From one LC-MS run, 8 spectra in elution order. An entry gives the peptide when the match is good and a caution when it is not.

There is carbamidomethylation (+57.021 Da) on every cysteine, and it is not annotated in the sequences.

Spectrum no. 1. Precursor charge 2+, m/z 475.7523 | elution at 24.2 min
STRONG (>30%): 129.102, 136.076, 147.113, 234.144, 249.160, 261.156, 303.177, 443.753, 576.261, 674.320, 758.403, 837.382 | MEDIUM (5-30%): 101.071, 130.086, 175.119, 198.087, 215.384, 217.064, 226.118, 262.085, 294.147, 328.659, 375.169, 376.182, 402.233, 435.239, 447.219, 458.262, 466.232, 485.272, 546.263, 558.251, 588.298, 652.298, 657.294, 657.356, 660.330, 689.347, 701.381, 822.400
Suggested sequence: KGLADTAM[Oxidation]K, high, 90%
Mass error: -0.2 ppm; Precursor neutral mass: 949.490 Da
Marked peaks: {"129.102": "y1-H2O", "758.403": "y8-CH4SO", "443.753": "precursor-CH4SO++", "147.113": "y1", "822.400": "y8", "130.086": "y1-NH3", "294.147": "y2", "402.233": "y4-CH4SO", "657.356": "b7", "701.381": "y7-CH4SO", "588.298": "y6-CH4SO", "652.298": "y6", "485.272": "b5", "466.232": "y4"}

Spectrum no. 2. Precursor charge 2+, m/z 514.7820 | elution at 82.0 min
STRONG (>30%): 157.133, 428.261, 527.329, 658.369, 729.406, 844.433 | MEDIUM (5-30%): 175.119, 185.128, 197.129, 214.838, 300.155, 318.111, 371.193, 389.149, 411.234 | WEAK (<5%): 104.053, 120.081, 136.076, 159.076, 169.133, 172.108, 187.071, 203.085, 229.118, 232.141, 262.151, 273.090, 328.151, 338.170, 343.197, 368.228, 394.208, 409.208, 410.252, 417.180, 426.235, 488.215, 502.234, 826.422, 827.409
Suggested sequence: ALDAMVPVGR, low, 55% / AIDAMVPVGR, low, 40%
The I/L forms fit the peaks equally well.
Precursor neutral mass: 1027.549 Da
Marked peaks (first sequence): {"844.433": "y8", "157.133": "a2", "428.261": "y4", "729.406": "y7", "527.329": "y5", "658.369": "y6", "300.155": "b3", "185.128": "b2", "411.234": "y4-NH3", "318.111": "internal-DAM", "371.193": "b4", "175.119": "y1", "197.129": "internal-VP", "229.118": "internal-LD", "104.053": "imm(M)", "417.180": "internal-DAMV", "169.133": "internal-VP-CO", "343.197": "a4", "232.141": "y2", "203.085": "internal-AM", "187.071": "internal-DA", "410.252": "y4-H2O", "502.234": "b5", "827.409": "y8-NH3", "826.422": "y8-H2O", "159.076": "internal-DA-CO"}

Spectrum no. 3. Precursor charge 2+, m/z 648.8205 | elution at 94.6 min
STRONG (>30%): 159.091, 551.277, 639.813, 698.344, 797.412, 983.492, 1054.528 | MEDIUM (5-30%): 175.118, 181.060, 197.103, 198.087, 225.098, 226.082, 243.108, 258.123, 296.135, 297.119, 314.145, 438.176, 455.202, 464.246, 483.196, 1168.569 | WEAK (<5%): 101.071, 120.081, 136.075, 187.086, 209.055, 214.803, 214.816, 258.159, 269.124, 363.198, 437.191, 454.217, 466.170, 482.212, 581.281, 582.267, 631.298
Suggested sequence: QNAWVFSTSTR, very high, 99%
Mass error: +0.5 ppm; Precursor neutral mass: 1295.626 Da
Marked peaks: {"698.344": "y6", "797.412": "y7", "983.492": "y8", "1054.528": "y9", "159.091": "imm(W)", "639.813": "precursor-H2O++", "551.277": "y5", "483.196": "b4-NH3", "314.145": "b3", "225.098": "b2-H2O", "243.108": "b2", "226.082": "b2-NH3", "297.119": "b3-NH3", "296.135": "b3-H2O", "175.118": "y1", "1168.569": "y10", "258.123": "internal-AW", "464.246": "y4", "120.081": "imm(F)", "482.212": "b4-H2O", "101.071": "a1", "363.198": "y3", "582.267": "b5-NH3", "581.281": "b5-H2O"}

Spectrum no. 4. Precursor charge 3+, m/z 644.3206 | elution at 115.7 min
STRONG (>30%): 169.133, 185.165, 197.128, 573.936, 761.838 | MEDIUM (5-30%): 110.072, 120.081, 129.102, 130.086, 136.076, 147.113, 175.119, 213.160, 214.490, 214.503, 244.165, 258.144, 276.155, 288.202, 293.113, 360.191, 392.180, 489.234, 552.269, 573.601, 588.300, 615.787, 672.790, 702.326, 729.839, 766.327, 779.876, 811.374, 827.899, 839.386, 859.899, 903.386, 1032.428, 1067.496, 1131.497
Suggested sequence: LVPVYEVVEHDEM[Oxidation]VEK, very high, 99%
Mass error: +0.3 ppm; Precursor neutral mass: 1929.940 Da
Marked peaks: {"169.133": "internal-VP-CO", "185.165": "a2", "761.838": "y12++", "197.128": "internal-VP", "573.936": "y14+++ 13C", "573.601": "y14+++", "136.076": "imm(Y)", "729.839": "y12-CH4SO++", "293.113": "internal-YE", "213.160": "b2", "859.899": "y14++", "489.234": "internal-PVYE", "1131.497": "y9", "392.180": "internal-VYE", "129.102": "y1-H2O", "811.374": "y13++", "1032.428": "y8", "903.386": "y7", "827.899": "y14-CH4SO++", "588.300": "internal-PVYEV", "147.113": "y1", "766.327": "y6", "1067.496": "y9-CH4SO", "110.072": "imm(H)", "130.086": "y1-NH3", "360.191": "internal-PVY", "258.144": "y2-H2O", "839.386": "y7-CH4SO", "276.155": "y2", "615.787": "y10++", "702.326": "y6-CH4SO"}

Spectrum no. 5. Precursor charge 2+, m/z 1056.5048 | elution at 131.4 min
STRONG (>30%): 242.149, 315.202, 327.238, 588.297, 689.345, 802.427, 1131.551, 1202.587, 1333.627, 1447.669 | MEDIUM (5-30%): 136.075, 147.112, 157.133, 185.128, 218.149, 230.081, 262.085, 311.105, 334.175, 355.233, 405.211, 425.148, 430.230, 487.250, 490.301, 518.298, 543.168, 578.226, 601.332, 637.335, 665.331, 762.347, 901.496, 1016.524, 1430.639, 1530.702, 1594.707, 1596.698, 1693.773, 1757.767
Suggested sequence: ALGLYM[Oxidation]NMADDVLTTGDPAK, very high, 99%
Mass error: +1.7 ppm; Precursor neutral mass: 2110.995 Da
Marked peaks: {"315.202": "y3", "1202.587": "y12", "242.149": "b3", "689.345": "y7", "1131.551": "y11", "1447.669": "y14", "802.427": "y8", "588.297": "y6", "327.238": "a4", "1333.627": "y13", "487.250": "y5", "1016.524": "y10", "355.233": "b4", "136.075": "imm(Y)", "1594.707": "y15", "901.496": "y9", "1530.702": "y15-CH4SO", "185.128": "b2", "490.301": "a5", "334.175": "internal-GLY", "425.148": "internal-YM[Oxidation]N", "157.133": "a2", "601.332": "b6-CH4SO", "147.112": "y1", "1757.767": "y16", "762.347": "b7-NH3", "665.331": "b6", "1693.773": "y16-CH4SO", "311.105": "internal-YM[Oxidation]", "518.298": "b5", "262.085": "internal-M[Oxidation]N", "430.230": "y4", "637.335": "a6", "218.149": "y2", "1430.639": "y14-NH3"}

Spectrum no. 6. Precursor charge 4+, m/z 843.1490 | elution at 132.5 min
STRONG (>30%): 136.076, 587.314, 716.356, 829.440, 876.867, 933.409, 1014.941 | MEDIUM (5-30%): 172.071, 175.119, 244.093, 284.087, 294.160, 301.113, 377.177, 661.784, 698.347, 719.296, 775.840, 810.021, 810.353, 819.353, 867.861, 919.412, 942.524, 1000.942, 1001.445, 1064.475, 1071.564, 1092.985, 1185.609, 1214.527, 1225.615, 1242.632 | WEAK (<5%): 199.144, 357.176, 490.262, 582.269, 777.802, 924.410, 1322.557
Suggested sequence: VIMHDCGTHEGVDVSDIYVGNELIEPLSDR, very high, 99%
Mass error: +0.5 ppm; Precursor neutral mass: 3368.567 Da
Marked peaks: {"876.867": "b16++", "587.314": "y5", "716.356": "y6", "829.440": "y7", "933.409": "b17++", "136.076": "imm(Y)", "1014.941": "b18++", "942.524": "y8", "810.353": "b15-H2O++", "1242.632": "y11", "175.119": "y1", "810.021": "b22+++", "1214.527": "b22++", "1064.475": "b19++", "775.840": "b14++", "377.177": "y3", "301.113": "internal-GNE", "867.861": "b16-H2O++", "294.160": "y5++", "244.093": "internal-NE", "1185.609": "y10", "1092.985": "b20++", "172.071": "internal-GN", "698.347": "y6-H2O", "1071.564": "y9", "819.353": "b15++", "924.410": "b17-H2O++", "490.262": "y4", "357.176": "internal-NEL"}

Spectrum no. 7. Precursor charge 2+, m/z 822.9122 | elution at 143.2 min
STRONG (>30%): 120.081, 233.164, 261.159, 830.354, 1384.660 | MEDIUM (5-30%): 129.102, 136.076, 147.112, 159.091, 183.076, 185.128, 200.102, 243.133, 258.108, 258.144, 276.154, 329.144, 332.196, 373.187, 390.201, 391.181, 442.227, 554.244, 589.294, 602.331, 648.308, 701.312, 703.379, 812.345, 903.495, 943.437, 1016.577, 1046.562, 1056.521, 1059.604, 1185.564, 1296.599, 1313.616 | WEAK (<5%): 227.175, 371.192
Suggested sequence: FIAQELIEFYDEK, very high, 99%
Mass error: +0.9 ppm; Precursor neutral mass: 1643.810 Da
Marked peaks: {"233.164": "a2", "120.081": "imm(F)", "261.159": "b2", "1384.660": "y11", "830.354": "y6", "701.312": "y5", "943.437": "y7", "1185.564": "y9", "1056.521": "y8", "554.244": "y4", "200.102": "internal-AQ", "276.154": "y2", "329.144": "internal-AQE", "391.181": "y3", "258.144": "y2-H2O", "147.112": "y1", "1296.599": "y10-NH3", "1313.616": "y10", "442.227": "internal-IAQE", "332.196": "b3", "129.102": "y1-H2O", "136.076": "imm(Y)", "648.308": "y10-H2O++", "185.128": "internal-IA", "258.108": "internal-QE", "589.294": "b5", "243.133": "internal-EL", "812.345": "y6-H2O", "390.201": "internal-IEF", "227.175": "internal-LI", "371.192": "internal-QEL"}

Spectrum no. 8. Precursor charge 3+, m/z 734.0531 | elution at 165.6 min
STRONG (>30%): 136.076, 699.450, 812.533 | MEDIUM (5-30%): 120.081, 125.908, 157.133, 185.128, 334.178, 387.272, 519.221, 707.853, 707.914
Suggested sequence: ALIYDSWFDNYLGALALVR, low, 60%
Precursor neutral mass: 2199.137 Da
Marked peaks: {"699.450": "y7", "812.533": "y8", "136.076": "imm(Y)", "185.128": "b2", "157.133": "a2", "387.272": "y3", "334.178": "internal-YLG", "120.081": "imm(F)"}

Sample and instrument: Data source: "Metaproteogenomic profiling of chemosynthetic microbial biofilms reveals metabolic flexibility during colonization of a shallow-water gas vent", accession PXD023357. Sample conditions: organism: microbial mat metagenome (Epsilon- and Gammaproteobacteria); material: filamentous microbial biofilm; setting: shallow-water marine gas vent, about 3 m depth; extract: total protein, Laemmli buffer and urea, in-gel trypsin digest; method: label-free nanoLC-MS/MS, C18, Q Exactive HF, data-dependent acquisition. The proteins had been digested by trypsin.